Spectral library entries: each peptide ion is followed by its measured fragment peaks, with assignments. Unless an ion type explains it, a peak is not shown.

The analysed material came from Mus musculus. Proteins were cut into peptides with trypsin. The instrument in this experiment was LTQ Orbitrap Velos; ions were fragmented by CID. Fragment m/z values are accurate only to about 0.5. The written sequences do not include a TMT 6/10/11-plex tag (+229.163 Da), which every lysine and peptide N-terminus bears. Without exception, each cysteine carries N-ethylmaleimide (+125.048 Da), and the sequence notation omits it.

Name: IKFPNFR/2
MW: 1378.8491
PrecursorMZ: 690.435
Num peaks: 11
343.35 12 b1
529.80 14 b5^2
533.51 62 y4
672.45 20 a2
680.35 11 y5
681.82 100 prec-18^2
700.44 18 b2
847.57 18 b3
1019.58 14 y6-18
1037.58 16 y6
1205.64 21 b6
ID confidence: 95%

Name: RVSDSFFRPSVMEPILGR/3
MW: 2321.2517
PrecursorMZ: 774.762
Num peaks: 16
344.30 4 b4^2
555.35 22 y5
556.31 8 y5 iso1
613.01 17 b8^2
670.31 6 b4-17
687.40 38 b4
688.40 16 b4 iso1
769.13 14 prec-18^3
818.73 100 y14^2
884.72 34 b13^2
969.24 13 y17^2
989.81 9 b15^2
1046.35 6 b16^2
1074.81 13 b17^2
1098.54 22 y10
1099.52 16 y10 iso1
ID confidence: 99%